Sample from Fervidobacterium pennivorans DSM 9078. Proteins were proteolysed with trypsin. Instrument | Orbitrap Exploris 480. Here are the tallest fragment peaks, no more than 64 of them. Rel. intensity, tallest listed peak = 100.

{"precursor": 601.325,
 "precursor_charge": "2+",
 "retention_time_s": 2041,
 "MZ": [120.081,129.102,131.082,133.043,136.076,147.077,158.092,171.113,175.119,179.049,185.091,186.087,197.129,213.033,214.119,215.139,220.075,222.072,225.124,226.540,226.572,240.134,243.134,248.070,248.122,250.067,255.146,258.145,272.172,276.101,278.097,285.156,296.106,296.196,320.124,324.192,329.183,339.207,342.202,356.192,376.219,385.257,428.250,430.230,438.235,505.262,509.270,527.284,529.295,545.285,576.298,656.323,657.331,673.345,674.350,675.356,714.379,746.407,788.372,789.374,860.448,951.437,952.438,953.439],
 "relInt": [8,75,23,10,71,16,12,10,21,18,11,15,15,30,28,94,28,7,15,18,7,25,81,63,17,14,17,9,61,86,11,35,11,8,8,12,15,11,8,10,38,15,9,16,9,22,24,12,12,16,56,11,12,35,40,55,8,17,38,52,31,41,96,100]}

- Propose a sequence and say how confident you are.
  * ELVNAVAEKTQ	confident, 99%

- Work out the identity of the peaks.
  - a2, 215.139
- b2, 243.134
- y5, 576.298
- y3, 376.219
- VNA internal, 285.156
- y8, 860.448
- b5-H2O, 509.270
- y4, 505.262
- y7, 746.407
- y2, 248.122
- AEKT internal, 430.230
- y1, 147.077
- b2-H2O, 225.124
- y6-H2O 2+, 329.183
- b3-H2O, 324.192
- b5, 527.284
- NAVA internal, 356.192
- b4-H2O, 438.235
- VAEK internal, 428.250
- b3, 342.202

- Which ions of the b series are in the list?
  b2, b3 and b5.

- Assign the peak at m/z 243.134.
  Identity of m/z 243.134: b2 - the first 2 residues (EL), charge 1+.

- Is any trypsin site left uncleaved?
  1, located after K9.

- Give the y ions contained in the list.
  y1, y2, y3, y4, y5, y7 and y8.